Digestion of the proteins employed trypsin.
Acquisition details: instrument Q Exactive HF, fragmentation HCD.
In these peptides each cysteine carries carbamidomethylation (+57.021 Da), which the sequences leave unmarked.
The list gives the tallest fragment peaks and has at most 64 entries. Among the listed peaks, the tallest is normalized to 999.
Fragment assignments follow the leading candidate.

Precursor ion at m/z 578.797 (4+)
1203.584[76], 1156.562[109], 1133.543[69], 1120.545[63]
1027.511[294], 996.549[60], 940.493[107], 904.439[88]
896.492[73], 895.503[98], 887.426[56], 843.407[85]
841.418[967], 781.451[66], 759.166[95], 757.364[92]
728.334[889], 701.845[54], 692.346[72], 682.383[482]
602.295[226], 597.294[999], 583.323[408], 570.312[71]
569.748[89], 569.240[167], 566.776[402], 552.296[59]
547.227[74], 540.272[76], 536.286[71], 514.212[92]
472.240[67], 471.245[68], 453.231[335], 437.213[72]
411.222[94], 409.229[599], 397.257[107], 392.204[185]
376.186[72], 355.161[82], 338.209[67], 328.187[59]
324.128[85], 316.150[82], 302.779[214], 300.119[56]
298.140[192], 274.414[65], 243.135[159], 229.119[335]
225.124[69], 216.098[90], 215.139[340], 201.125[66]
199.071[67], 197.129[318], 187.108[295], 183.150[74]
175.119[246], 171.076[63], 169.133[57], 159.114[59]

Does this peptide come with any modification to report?
No modification to report.

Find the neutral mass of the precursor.
2311.159 Da [(m/z − 1.00728) × 4].

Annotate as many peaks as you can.
  159.114 int VS-CO
  175.119 y1
  187.108 int VS
  201.125 int ID-CO
  215.139 a2
  225.124 b2-H2O
  229.119 int ID
  243.135 b2
  298.140 int VES-H2O
  316.150 int VES
  328.187 int IDV
  338.209 b3-H2O
  392.204 y3-NH3
  409.229 y3
  453.231 b4-H2O
  471.245 b4
  540.272 y4
  552.296 b5-H2O
  570.312 b5
  597.294 y5
  728.334 y6
  841.418 y7
  887.426 b8
  940.493 y8
  1027.511 y9
  1156.562 y10

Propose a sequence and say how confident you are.
EIIDVSTELGVESVIMGMPHR
Match probability: 0.99